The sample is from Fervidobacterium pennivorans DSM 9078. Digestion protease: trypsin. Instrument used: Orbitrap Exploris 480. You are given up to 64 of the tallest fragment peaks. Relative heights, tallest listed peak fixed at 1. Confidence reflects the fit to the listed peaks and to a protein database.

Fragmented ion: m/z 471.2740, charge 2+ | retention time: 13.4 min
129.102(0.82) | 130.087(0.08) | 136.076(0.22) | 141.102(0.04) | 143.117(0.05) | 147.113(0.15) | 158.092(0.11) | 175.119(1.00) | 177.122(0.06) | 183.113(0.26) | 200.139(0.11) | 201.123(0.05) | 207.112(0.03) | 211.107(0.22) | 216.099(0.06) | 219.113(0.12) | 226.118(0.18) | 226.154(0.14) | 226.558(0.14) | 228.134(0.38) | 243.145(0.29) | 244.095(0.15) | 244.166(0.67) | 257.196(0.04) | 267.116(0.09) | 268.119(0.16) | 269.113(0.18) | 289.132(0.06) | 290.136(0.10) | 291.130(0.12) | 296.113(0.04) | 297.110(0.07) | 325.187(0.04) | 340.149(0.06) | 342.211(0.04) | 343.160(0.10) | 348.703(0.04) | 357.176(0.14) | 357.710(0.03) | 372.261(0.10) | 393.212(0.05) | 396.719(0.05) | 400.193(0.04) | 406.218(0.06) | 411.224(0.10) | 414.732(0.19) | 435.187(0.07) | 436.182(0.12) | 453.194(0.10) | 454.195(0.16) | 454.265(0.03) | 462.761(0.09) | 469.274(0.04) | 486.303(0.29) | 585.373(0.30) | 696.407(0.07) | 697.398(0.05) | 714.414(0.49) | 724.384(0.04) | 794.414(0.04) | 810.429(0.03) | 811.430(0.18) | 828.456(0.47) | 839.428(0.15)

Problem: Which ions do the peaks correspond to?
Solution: 147.11 -> y1 +K, 244.17 -> y2 +P, 372.26 -> y3 +K, 486.30 -> y4 +N, 585.37 -> y5 +V, 714.41 -> y6 +E, 357.71 -> y6(2+), 828.46 -> y7 +N, 414.73 -> y7(2+), 228.13 -> b2 +LN, 357.18 -> b3 +E, 129.10 -> y1-18, 130.09 -> y1-17, 226.15 -> y2-18, 469.27 -> y4-17, 696.41 -> y6-18, 348.70 -> y6-18(2+), 811.43 -> y7-17, 406.22 -> y7-17(2+), 211.11 -> b2-17, 340.15 -> b3-17, 200.14 -> a2, 462.76 -> precursor-17(2+), 216.10 -> internal NE-28, 243.15 -> internal NK, 244.10 -> internal NE, 342.21 -> internal VNK, 343.16 -> internal NEV

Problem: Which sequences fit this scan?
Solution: LNEVNKPK
Probability correct: 99%